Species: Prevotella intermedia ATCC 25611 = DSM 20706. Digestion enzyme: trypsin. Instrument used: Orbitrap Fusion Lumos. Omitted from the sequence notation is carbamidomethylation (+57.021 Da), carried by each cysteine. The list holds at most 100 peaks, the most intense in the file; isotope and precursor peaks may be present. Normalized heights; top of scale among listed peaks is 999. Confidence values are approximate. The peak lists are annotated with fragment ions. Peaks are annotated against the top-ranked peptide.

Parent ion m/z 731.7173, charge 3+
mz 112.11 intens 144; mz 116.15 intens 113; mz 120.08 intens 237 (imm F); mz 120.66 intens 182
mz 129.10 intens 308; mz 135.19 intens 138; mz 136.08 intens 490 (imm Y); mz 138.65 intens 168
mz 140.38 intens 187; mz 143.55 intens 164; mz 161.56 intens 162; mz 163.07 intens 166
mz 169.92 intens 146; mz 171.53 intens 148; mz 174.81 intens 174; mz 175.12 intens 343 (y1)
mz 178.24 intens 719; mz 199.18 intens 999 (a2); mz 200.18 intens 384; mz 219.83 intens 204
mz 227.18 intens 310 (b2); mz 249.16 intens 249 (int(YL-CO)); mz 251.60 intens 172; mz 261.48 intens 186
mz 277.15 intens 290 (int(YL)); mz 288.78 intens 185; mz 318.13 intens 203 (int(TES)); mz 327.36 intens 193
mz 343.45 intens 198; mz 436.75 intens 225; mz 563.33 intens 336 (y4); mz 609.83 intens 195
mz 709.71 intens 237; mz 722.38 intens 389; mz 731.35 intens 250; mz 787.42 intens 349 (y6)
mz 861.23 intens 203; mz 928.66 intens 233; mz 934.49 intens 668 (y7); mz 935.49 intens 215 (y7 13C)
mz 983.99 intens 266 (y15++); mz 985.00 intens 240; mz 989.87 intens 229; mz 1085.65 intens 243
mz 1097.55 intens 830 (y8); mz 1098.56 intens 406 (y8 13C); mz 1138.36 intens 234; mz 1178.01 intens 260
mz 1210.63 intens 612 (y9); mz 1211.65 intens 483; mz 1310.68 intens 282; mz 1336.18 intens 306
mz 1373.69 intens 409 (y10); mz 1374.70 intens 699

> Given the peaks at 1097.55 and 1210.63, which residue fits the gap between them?
The step is 113.08; leucine or isoleucine (L/I) has residue mass 113.08 and matches it.

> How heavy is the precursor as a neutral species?
A neutral mass of 2192.130 Da follows from (m/z − 1.00728) × 3.

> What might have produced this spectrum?
IITESYLYLYFSHFIQR [almost certain, 99%]

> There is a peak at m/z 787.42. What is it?
m/z 787.42 is identified as y6, representing the last 6 residues (SHFIQR), charge 1+.

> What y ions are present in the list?
y1, y4, y6, y7, y8, y9, y10 and y15.

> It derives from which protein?
Uncharacterized protein (CTM46_06485, A0A2D3MBD3), residues 244 to 260 (shared; other genes: 1).